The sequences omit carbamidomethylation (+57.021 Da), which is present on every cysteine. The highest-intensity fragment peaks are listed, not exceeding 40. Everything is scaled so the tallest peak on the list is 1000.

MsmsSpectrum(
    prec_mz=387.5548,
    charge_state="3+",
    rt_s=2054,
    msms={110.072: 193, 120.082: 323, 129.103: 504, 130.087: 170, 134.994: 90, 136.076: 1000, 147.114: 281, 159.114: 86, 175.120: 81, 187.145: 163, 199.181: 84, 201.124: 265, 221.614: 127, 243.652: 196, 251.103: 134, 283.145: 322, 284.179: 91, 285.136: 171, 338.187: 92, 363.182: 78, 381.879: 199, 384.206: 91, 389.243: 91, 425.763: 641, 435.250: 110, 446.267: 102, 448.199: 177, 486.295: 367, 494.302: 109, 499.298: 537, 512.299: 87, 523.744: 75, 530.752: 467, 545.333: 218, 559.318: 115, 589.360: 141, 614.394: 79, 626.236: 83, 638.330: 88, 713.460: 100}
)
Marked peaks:
147.114: y1 +K
389.243: y3 +LE
486.295: y4 +P
243.652: y4 2+
614.394: y5 +K
713.460: y6 +V
425.763: y7 2+ +H
284.179: y7 3+
499.298: y8 2+ +F
448.199: b3 +YFH
338.187: b5 2+ +VK
129.103: y1-H2O
130.087: y1-NH3
283.145: a2
381.879: parent-NH3 3+
285.136: int. FH
384.206: int. FHV
512.299: int. FHVK
110.072: H immonium
120.082: F immonium
136.076: Y immonium
Best candidate: YFHVKPLEK, probability 99%
Molecular formula: C57H85N13O13 | Error: +3.1 ppm | Share of listed intensity explained: 69% | Bonds covered: 7 of 8 | Source protein: Pre-mRNA-processing factor 39 (PRPF39, Q86UA1) | Location: 342-350 | Taxon: Homo sapiens | Residues the ladder does not order: L7-E8

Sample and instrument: Sampled organism(s): Homo sapiens. Precursors were fragmented using HCD.